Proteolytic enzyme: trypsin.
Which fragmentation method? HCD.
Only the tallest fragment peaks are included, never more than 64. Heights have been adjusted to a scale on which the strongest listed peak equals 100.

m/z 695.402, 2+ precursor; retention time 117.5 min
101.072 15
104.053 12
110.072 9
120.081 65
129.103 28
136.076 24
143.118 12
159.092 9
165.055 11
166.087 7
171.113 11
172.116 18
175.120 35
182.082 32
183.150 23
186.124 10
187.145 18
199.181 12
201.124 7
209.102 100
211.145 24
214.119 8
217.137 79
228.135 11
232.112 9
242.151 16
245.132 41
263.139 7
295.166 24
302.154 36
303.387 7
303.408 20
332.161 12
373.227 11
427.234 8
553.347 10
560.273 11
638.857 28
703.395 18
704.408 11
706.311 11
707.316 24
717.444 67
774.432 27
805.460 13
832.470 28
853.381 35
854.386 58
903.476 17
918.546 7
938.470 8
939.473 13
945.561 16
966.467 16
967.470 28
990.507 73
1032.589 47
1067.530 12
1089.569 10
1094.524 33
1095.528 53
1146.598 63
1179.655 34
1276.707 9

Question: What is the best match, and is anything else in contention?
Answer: IPFSLDGPFIKR
Reliability: 99%

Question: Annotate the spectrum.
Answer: immonium F at 120.081 | y1 at 175.120 | a2 at 183.150 | b2 at 211.145 | internal PFS at 332.161 | b4-18 at 427.234 | internal PFSLD at 560.273 | y11^2+ at 638.857 | y6 at 717.444 | y7 at 832.470 | y8 at 945.561 | y9 at 1032.589 | y10 at 1179.655 | y11 at 1276.707

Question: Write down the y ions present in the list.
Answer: y1, y6, y7, y8, y9, y10 and y11.

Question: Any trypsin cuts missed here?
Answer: 1 altogether: after K11.